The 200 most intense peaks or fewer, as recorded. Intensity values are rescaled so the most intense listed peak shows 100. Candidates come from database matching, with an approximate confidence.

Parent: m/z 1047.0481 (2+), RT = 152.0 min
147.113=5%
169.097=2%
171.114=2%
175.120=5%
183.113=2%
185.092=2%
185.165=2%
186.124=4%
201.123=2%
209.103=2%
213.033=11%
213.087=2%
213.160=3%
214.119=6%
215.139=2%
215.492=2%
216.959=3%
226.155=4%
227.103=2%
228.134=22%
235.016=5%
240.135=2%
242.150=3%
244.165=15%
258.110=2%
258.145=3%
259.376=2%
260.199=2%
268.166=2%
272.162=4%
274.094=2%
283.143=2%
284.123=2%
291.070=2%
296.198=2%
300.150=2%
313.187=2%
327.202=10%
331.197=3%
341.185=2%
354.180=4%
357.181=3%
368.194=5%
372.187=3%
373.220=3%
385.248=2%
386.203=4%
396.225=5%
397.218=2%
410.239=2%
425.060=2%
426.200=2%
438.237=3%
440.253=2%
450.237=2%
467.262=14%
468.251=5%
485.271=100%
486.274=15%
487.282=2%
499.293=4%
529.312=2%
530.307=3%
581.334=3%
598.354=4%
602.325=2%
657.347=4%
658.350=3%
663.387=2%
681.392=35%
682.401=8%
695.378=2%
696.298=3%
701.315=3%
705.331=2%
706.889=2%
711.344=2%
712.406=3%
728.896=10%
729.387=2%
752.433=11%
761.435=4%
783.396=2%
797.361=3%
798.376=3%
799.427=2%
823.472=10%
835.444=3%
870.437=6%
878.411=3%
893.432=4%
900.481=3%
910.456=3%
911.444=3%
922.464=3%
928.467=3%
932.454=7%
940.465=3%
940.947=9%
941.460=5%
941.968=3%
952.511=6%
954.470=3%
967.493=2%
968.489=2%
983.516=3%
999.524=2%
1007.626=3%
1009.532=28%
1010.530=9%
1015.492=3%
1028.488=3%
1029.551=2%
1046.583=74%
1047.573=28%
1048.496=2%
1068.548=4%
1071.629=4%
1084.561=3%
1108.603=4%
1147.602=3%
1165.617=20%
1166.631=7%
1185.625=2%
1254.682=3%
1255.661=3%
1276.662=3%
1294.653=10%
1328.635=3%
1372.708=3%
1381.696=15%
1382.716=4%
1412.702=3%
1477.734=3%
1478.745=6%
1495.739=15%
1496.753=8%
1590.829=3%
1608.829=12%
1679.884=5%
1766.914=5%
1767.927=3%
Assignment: INVSALNSEGVGEAAPVPGSPK (prob. 99%)
Mods: none | Error: +0.8 ppm | Share of listed intensity explained: 57% | Bonds covered: 17 of 21 | Protein: Titin isoform X1 (ttn.1, A0AC58GHJ4) | Organism: Danio rerio | Order taken from the database: I1-N2, S4-A5, P16-V17, P18-G19
Fragment matches: y1+ (147.113); AP internal (169.097); SP internal (185.092); NV-CO internal (186.124); NV internal (214.119); y2-H2O+ (226.155); b2+ (228.134); AAP internal (240.135); y2+ (244.165); GEA internal (258.110); VSA internal (258.145); APV internal (268.166); SAL internal (272.162); y3-H2O+ (313.187); b3+ (327.202); y3+ (331.197); NVSA internal (372.187); SALN internal (386.203); b4-H2O+ (396.225); PVPGS internal (438.237); b5-H2O+ (467.262); b5-NH3+ (468.251); b5+ (485.271); b5+ M+1 (486.274); b5+ M+2 (487.282); b6-NH3+ (581.334); b6+ (598.354); y7-H2O+ (663.387); y7+ (681.392); y7+ M+1 (682.401); b7-NH3+ (695.378); b7+ (712.406); y8+ (752.433); b8+ (799.427); y9+ (823.472); a9+ (900.481); b9-H2O+ (910.456); b9-NH3+ (911.444); b9+ (928.467); y10+ (952.511); b10-H2O+ (967.493); b10-H2O+ M+1 (968.489); y11+ (1009.532); y11+ M+1 (1010.530); b11+ (1084.561); y12+ (1108.603); y13-H2O+ (1147.602); y13+ (1165.617); y14-H2O+ (1276.662); y14+ (1294.653); y15+ (1381.696); b15+ (1412.702); y16-H2O+ (1477.734); y16+ (1495.739); y16+ M+1 (1496.753); b17-H2O+ (1590.829); b17+ (1608.829); y19+ (1766.914); y19+ M+1 (1767.927)

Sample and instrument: Taxonomy: Danio rerio. Sample conditions: material: whole brain homogenate. Peptides were generated by digestion with trypsin. Measured on Q Exactive.